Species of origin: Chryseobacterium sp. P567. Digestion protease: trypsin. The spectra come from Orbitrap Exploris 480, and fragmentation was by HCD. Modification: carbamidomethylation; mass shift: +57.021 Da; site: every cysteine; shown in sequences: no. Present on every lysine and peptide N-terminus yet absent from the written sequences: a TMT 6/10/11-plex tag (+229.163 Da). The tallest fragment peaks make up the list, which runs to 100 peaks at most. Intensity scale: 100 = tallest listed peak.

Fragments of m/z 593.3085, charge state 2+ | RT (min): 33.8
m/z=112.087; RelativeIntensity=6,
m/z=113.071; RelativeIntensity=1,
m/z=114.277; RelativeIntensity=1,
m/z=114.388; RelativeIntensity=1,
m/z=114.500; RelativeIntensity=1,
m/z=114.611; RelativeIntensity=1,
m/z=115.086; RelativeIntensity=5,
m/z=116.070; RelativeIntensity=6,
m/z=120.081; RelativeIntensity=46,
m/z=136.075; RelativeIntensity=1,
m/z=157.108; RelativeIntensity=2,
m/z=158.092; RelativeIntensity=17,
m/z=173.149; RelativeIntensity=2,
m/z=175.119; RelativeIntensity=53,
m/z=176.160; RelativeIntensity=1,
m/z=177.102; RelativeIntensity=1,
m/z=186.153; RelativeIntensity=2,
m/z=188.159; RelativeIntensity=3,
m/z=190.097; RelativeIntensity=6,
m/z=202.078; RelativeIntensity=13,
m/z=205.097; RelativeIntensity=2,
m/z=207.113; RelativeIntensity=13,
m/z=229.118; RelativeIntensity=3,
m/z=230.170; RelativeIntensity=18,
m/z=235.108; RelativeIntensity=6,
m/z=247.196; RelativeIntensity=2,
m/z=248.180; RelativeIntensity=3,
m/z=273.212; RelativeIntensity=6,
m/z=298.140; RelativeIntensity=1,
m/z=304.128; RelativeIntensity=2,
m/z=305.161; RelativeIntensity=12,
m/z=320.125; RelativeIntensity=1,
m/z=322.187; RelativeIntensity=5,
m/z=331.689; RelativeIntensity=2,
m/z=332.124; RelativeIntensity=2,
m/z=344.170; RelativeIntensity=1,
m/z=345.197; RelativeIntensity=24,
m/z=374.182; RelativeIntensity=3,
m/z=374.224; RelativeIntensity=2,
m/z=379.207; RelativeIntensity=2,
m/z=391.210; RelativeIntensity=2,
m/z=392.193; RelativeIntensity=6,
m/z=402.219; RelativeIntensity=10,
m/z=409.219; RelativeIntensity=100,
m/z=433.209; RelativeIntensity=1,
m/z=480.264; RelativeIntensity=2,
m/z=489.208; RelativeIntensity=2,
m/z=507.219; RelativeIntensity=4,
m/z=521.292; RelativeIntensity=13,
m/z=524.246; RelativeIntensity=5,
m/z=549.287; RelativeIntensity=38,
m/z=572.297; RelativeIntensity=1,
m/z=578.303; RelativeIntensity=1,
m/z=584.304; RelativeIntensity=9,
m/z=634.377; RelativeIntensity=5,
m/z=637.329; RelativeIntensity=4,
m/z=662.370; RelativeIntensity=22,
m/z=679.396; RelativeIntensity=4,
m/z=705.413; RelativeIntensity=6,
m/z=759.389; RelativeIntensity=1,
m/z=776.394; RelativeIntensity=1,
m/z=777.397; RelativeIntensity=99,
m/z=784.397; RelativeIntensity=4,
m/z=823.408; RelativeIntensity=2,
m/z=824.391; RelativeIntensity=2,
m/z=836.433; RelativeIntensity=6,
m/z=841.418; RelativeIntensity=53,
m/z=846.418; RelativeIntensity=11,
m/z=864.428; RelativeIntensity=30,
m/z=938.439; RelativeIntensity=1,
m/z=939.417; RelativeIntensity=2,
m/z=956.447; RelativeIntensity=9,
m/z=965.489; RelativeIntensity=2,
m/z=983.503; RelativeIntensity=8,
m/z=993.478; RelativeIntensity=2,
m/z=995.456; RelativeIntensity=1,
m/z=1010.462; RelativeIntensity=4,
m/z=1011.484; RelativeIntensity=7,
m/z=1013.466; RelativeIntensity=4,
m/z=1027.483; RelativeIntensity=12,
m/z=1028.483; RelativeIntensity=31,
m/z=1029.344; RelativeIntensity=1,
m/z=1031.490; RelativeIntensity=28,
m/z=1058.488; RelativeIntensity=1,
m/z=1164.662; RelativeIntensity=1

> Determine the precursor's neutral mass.
The m/z less the proton mass (1.00728), all multiplied by 2, is 1184.602 Da.

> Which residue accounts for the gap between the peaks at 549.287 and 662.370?
They sit 113.083 apart, and that matches leucine or isoleucine (L/I) (residue mass 113.084).

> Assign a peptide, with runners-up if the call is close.
DGFLDSFR
Probability correct: 0.99

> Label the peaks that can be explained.
| m/z | ion |
|---|---|
| 175.12 | y1 |
| 322.19 | y2 |
| 409.22 | y3 |
| 524.25 | y4 |
| 637.33 | y5 |
| 784.40 | y6 |
| 841.42 | y7 |
| 345.20 | b1 |
| 402.22 | b2 |
| 549.29 | b3 |
| 662.37 | b4 |
| 777.40 | b5 |
| 864.43 | b6 |
| 157.11 | y1-H2O |
| 158.09 | y1-NH3 |
| 305.16 | y2-NH3 |
| 391.21 | y3-H2O |
| 392.19 | y3-NH3 |
| 507.22 | y4-NH3 |
| 823.41 | y7-H2O |
| 824.39 | y7-NH3 |
| 759.39 | b5-H2O |
| 846.42 | b6-H2O |
| 993.48 | b7-H2O |
| 374.22 | a2 |
| 521.29 | a3 |
| 634.38 | a4 |
| 836.43 | a6 |
| 584.30 | precursor-H2O++ |
| 177.10 | int. GF-CO |
| 205.10 | int. GF |
| 207.11 | int. SF-CO |
| 229.12 | int. LD |
| 235.11 | int. SF |
| 433.21 | int. GFLD |
| 112.09 | Imm-R-NH3 |
| 120.08 | Imm-F |
| 230.17 | cleaved tag |

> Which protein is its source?
Aconitate hydratase A (EU348_13135, A0A411DNX2, Chryseobacterium indologenes), residues 404 to 411.

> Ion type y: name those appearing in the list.
y1, y2, y3, y4, y5, y6 and y7.

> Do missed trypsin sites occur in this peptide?
None present.

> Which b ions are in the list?
b1, b2, b3, b4, b5 and b6.